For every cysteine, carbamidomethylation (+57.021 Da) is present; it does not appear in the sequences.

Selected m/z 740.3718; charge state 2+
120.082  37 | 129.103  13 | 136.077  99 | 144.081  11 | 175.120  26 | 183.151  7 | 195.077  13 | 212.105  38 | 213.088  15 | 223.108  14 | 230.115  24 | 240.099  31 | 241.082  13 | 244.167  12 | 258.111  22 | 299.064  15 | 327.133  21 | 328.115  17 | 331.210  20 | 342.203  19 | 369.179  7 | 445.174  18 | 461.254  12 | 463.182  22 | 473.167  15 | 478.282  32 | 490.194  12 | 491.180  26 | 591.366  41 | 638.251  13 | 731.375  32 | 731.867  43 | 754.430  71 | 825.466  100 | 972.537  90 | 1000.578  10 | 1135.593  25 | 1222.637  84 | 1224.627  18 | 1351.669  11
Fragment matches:
- 175.120: y1+
- 331.210: y3+
- 478.282: y4+
- 591.366: y5+
- 754.430: y6+
- 825.466: y7+
- 972.537: y8+
- 1135.593: y9+
- 1222.637: y10+
- 1351.669: y11+
- 258.111: b2+
- 461.254: y4-NH3+
- 240.099: b2-H2O+
- 241.082: b2-NH3+
- 327.133: b3-H2O+
- 328.115: b3-NH3+
- 490.194: b4-H2O+
- 491.180: b4-NH3+
- 638.251: b5-NH3+
- 230.115: a2+
- 731.375: parent-H2O++
- 731.867: parent-NH3++
- 120.082: immonium F
- 136.077: immonium Y
Putative IDs: {"QESYFAYLFGVR": 0.99}
Chemical formula: C71H98N16O19; Precursor error: +6.5 ppm; Intensity explained: 79%; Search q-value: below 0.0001; Precursor neutral mass: 1478.729 Da; Residues the ladder does not order: G10-V11

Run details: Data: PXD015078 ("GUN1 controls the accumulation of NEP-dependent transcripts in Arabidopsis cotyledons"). This one is from Arabidopsis thaliana. The sample: strain: Col-0; genotype: wild type; material: seedlings (cotyledons); treatment: lincomycin; time: 6 days after sowing; extract: soluble protein fraction. The protease here was trypsin. Instrument = Q Exactive.